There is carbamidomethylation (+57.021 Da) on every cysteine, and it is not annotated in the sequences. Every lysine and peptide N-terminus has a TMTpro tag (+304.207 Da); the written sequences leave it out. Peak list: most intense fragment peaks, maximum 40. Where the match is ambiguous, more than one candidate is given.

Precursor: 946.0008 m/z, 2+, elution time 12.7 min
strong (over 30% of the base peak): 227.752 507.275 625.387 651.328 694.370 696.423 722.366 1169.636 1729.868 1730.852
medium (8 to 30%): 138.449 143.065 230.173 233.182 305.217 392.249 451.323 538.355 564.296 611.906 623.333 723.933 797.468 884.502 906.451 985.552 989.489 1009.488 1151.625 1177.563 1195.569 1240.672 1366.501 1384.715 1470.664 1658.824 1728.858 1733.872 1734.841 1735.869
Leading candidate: SDGSAPSTSTASSK, 0.99
PTMs: only the fixed ones | Chemical formula: C65[13C]14H133N17[15N]4O31 | Precursor error: +2.3 ppm | Protein: RNA-binding protein 15 (RBM15, Q96T37) | Protein's organism: Homo sapiens | Neutral mass: 1889.987 Da
Annotation: 305.217 -> tag ion; 392.249 -> b1; 451.323 -> y1; 507.275 -> b2; 538.355 -> y2; 564.296 -> b3; 623.333 -> a4; 625.387 -> y3; 651.328 -> b4; 694.370 -> a5; 696.423 -> y4; 722.366 -> b5; 797.468 -> y5; 884.502 -> y6; 906.451 -> b7; 985.552 -> y7; 989.489 -> b8-H2O; 1151.625 -> y9-H2O; 1169.636 -> y9; 1177.563 -> b10-H2O; 1195.569 -> b10; 1240.672 -> y10; 1384.715 -> y12

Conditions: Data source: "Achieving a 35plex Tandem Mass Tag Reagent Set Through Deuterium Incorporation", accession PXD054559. Origin (species): Homo sapiens. Conditions of this sample: material: cells. Protein digestion was performed with trypsin. How were the ions fragmented? By HCD.